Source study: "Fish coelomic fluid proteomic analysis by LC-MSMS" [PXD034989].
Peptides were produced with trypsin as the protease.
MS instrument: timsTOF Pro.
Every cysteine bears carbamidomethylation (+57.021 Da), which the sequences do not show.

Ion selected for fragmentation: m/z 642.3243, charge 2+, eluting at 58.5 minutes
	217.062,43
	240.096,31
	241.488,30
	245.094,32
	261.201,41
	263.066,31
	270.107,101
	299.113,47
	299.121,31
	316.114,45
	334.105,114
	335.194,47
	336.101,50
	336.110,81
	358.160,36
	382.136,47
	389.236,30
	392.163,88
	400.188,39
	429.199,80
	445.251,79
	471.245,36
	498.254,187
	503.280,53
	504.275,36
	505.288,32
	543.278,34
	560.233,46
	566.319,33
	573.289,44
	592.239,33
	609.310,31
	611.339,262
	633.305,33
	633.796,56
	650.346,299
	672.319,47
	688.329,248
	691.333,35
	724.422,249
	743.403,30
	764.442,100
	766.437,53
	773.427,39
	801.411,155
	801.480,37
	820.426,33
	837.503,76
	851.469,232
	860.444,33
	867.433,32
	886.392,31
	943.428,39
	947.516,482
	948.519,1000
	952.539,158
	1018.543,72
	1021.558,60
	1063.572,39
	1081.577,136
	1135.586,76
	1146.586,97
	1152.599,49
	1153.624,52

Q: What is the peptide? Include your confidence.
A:
1. MAEDLILYSTK (fairly confident, 90%)

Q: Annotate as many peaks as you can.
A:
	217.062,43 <unknown>
	240.096,31 <unknown>
	241.488,30 <unknown>
	245.094,32 <unknown>
	261.201,41 <unknown>
	263.066,31 <unknown>
	270.107,101 <unknown>
	299.113,47 <unknown>
	299.121,31 <unknown>
	316.114,45 <int(AED)>
	334.105,114 <unknown>
	335.194,47 <y3>
	336.101,50 <unknown>
	336.110,81 <unknown>
	358.160,36 <int(EDL)>
	382.136,47 <unknown>
	389.236,30 <unknown>
	392.163,88 <unknown>
	400.188,39 <unknown>
	429.199,80 <int(AEDL)>
	445.251,79 <unknown>
	471.245,36 <int(EDLI)>
	498.254,187 <y4>
	503.280,53 <unknown>
	504.275,36 <unknown>
	505.288,32 <unknown>
	543.278,34 <unknown>
	560.233,46 <b5>
	566.319,33 <unknown>
	573.289,44 <unknown>
	592.239,33 <unknown>
	609.310,31 <unknown>
	611.339,262 <y5>
	633.305,33 <unknown>
	633.796,56 <unknown>
	650.346,299 <unknown>
	672.319,47 <unknown>
	688.329,248 <unknown>
	691.333,35 <unknown>
	724.422,249 <y6>
	743.403,30 <unknown>
	764.442,100 <unknown>
	766.437,53 <unknown>
	773.427,39 <unknown>
	801.411,155 <unknown>
	801.480,37 <unknown>
	820.426,33 <unknown>
	837.503,76 <y7>
	851.469,232 <unknown>
	860.444,33 <unknown>
	867.433,32 <unknown>
	886.392,31 <unknown>
	943.428,39 <unknown>
	947.516,482 <unknown>
	948.519,1000 <unknown>
	952.539,158 <y8>
	1018.543,72 <unknown>
	1021.558,60 <unknown>
	1063.572,39 <y9-H2O>
	1081.577,136 <y9>
	1135.586,76 <y10-NH3>
	1146.586,97 <unknown>
	1152.599,49 <y10>
	1153.624,52 <unknown>
Probably mixed in: M(ox)DAPSLFGADIK, charge 2, m/z 640.81; its peaks: b2 263.066, b3 334.105, y5 503.280, y6 650.346, y9 947.516